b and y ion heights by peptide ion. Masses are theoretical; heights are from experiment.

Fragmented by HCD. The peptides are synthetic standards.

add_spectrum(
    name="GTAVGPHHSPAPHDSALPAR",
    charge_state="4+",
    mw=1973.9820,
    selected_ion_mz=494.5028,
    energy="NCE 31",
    moz=[159.076, 172.108, 175.119, 230.114, 246.156, 329.182, 343.209, 433.728, 452.565, 456.293, 482.254, 483.256, 498.252, 527.330, 530.603, 549.610, 566.299, 577.285, 582.633, 606.312, 609.815, 614.362, 678.344, 681.321, 729.389, 746.874, 823.911, 866.448, 963.501, 1131.591],
    intensity=[189, 16, 66, 46, 11, 17, 171, 66, 45, 76, 391, 28, 145, 81, 146, 677, 127, 14, 630, 999, 175, 244, 194, 17, 356, 30, 52, 83, 42, 16],
    annotation=["b(2)", "y(3)(2+)", "y(1)", "b(3)", "y(2)", "b(4)", "y(3)", "y(8)(2+)", "y(13)(3+)", "y(4)", "y(9)(2+)", "b(6)", "y(14)(3+)", "y(5)", "y(15)(3+)", "y(16)(3+)", "y(11)(2+)", "b(18)(3+)", "y(17)(3+)", "y(18)(3+)", "y(12)(2+)", "y(6)", "y(13)(2+)", "b(14)(2+)", "y(7)", "y(14)(2+)", "y(16)(2+)", "y(8)", "y(9)", "y(11)"]
)

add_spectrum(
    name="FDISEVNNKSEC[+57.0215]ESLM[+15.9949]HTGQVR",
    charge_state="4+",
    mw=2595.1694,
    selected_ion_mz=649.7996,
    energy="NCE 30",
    moz=[175.119, 263.103, 349.191, 376.187, 422.708, 445.204, 459.267, 463.219, 479.250, 522.766, 560.315, 587.288, 635.956, 667.303, 668.979, 697.374, 711.993, 731.824, 732.318, 741.004, 775.340, 778.699, 805.373, 817.041, 839.388, 844.409, 896.409, 953.431, 1002.965, 1111.002],
    intensity=[140, 712, 118, 46, 58, 61, 138, 32, 26, 116, 208, 36, 161, 78, 312, 239, 208, 74, 44, 999, 279, 518, 38, 248, 86, 118, 63, 138, 42, 78],
    annotation=["y(1)", "b(2)", "y(6)(2+)", "b(3)", "y(7)(2+)", "y(11)(3+)", "y(4)", "b(4)", "y(8)(2+)", "y(9)(2+)", "y(5)", "y(10)(2+)", "y(16)(3+)", "y(11)(2+)", "y(17)(3+)", "y(6)", "y(18)(3+)", "y(12)(2+)", "b(19)(3+)", "y(19)(3+)", "y(13)(2+)", "y(20)(3+)", "b(7)", "y(21)(3+)", "y(14)(2+)", "y(7)", "y(15)(2+)", "y(16)(2+)", "y(17)(2+)", "y(19)(2+)"]
)

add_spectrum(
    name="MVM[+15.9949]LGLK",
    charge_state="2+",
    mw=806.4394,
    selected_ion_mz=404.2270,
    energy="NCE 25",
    moz=[147.113, 231.116, 260.197, 289.173, 317.218, 338.707, 378.152, 430.302, 491.236, 548.257, 577.338, 661.341, 676.406],
    intensity=[89, 236, 27, 17, 107, 107, 85, 177, 5, 31, 999, 5, 718],
    annotation=["y(1)", "b(2)", "y(2)", "y(5)(2+)", "y(3)", "y(6)(2+)", "b(3)", "y(4)", "b(4)", "b(5)", "y(5)", "b(6)", "y(6)"]
)

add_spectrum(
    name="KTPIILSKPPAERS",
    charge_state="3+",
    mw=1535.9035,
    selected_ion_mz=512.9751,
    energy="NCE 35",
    moz=[106.050, 230.150, 262.151, 280.145, 328.672, 392.719, 436.235, 462.231, 492.777, 549.319, 559.283, 605.861, 654.388, 656.336, 666.455, 704.912, 753.487, 784.431, 871.463, 984.547, 1097.631],
    intensity=[178, 99, 27, 81, 545, 46, 37, 57, 61, 254, 456, 41, 341, 999, 30, 80, 30, 103, 252, 174, 68],
    annotation=["y(1)", "b(2)", "y(2)", "y(5)(2+)", "y(6)(2+)", "y(7)(2+)", "y(8)(2+)", "y(4)", "y(9)(2+)", "y(10)(2+)", "y(5)", "y(11)(2+)", "y(12)(2+)", "y(6)", "b(6)", "y(13)(2+)", "b(7)", "y(7)", "y(8)", "y(9)", "y(10)"]
)

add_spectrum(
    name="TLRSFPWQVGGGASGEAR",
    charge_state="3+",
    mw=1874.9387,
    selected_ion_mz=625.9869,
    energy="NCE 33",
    moz=[175.119, 186.124, 215.139, 246.156, 303.174, 351.700, 371.240, 381.180, 432.220, 444.740, 458.272, 508.769, 519.252, 558.303, 590.289, 605.341, 615.325, 647.311, 702.393, 704.332, 761.354, 860.422, 888.473, 1016.531, 1115.600],
    intensity=[119, 19, 100, 118, 17, 213, 33, 11, 67, 111, 30, 101, 148, 9, 72, 353, 15, 111, 32, 255, 999, 435, 275, 233, 12],
    annotation=["y(1)", "b(3)(2+)", "b(2)", "y(2)", "b(5)(2+)", "b(6)(2+)", "b(3)", "y(9)(2+)", "y(4)", "b(7)(2+)", "b(4)", "b(8)(2+)", "y(5)", "b(9)(2+)", "y(6)", "b(5)", "b(11)(2+)", "y(7)", "b(6)", "y(8)", "y(9)", "y(10)", "b(7)", "b(8)", "b(9)"]
)